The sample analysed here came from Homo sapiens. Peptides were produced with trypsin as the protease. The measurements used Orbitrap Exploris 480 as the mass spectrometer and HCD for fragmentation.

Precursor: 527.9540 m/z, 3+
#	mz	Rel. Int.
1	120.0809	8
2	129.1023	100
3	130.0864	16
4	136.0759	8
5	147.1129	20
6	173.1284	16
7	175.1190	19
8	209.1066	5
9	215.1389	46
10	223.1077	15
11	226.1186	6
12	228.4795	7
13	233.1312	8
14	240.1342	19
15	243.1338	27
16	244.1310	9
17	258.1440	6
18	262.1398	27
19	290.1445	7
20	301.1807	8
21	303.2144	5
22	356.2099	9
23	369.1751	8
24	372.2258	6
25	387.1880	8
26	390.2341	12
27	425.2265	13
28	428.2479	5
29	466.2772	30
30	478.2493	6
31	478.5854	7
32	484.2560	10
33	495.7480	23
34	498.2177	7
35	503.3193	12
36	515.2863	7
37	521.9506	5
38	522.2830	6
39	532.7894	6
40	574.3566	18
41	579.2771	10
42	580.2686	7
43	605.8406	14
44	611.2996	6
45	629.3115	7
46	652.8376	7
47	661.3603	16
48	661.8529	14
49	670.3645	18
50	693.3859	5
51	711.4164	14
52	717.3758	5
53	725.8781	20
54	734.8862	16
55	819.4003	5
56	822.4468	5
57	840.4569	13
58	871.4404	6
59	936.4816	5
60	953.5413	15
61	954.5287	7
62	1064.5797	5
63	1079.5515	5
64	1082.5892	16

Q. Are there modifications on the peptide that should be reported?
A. Modifications to report: none.

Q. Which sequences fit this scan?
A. IEEKEIEHALKDK
Match confidence: 99%

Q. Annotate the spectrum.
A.
  147.11 y1 +K
  262.14 y2 +D
  390.23 y3 +K
  503.32 y4 +L
  574.36 y5 +A
  711.42 y6 +H
  356.21 y6++
  840.46 y7 +E
  953.54 y8 +I
  1082.59 y9 +E
  605.84 y10++ +K
  670.36 y11++ +E
  734.89 y12++ +E
  243.13 b2 +IE
  629.31 b5 +EKE
  871.44 b7 +IE
  129.10 y1-H2O
  130.09 y1-NH3
  244.13 y2-H2O
  372.23 y3-H2O
  822.45 y7-H2O
  1064.58 y9-H2O
  532.79 y9-H2O++
  661.36 y11-H2O++
  661.85 y11-NH3++
  725.88 y12-H2O++
  611.30 b5-H2O
  495.75 b8-H2O++
  215.14 a2
  521.95 p-H2O+++
  522.28 p-NH3+++
  240.13 internal-EK-H2O
  258.14 internal-EK
  369.18 internal-EEK-H2O
  387.19 internal-EEK
  428.25 internal-ALKD

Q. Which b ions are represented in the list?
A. b2, b5 and b7.

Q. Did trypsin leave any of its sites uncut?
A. n = 2; after K4 and K11.

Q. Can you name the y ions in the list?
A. y1, y2, y3, y4, y5, y6, y7, y8, y9, y10, y11 and y12.

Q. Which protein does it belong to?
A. Cell division control protein 6 homolog (CDC6, Q99741), residues 536 to 548.